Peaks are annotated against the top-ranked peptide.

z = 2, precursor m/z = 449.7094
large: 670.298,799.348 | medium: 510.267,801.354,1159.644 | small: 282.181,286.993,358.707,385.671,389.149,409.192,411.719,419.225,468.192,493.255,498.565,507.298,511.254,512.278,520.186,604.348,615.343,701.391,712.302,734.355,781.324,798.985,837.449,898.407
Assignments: b3 at 389.15, y4 at 510.27, y5 at 670.30, y6-H2O at 781.32, y6 at 799.35, prec at 898.41
Leading candidate: VEC[Carbamidomethyl]TFSR, 0.90
PTMs: carbamidomethylation on C3
Formula: C37H59N11O13S
Calculated monoisotopic mass: 897.4015 Da
Bonds covered: 3 of 6
Source protein: Chitin-binding type-4 domain-containing protein (L917_20801, W2JZS6)
Order not shown by the fragments: T4-R7

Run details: Species sampled: Phytophthora nicotianae. Recorded for this sample: material: zoospore cell body membrane fraction; time: zoospore stage; medium: V8 liquid medium, then 2% water agar for 7 days, zoospores released in water; extract: membrane-enriched (Mem-PER), SDS-PAGE gel band in-gel tryptic digest. Proteins were proteolysed with trypsin. Analysis was carried out on timsTOF Pro.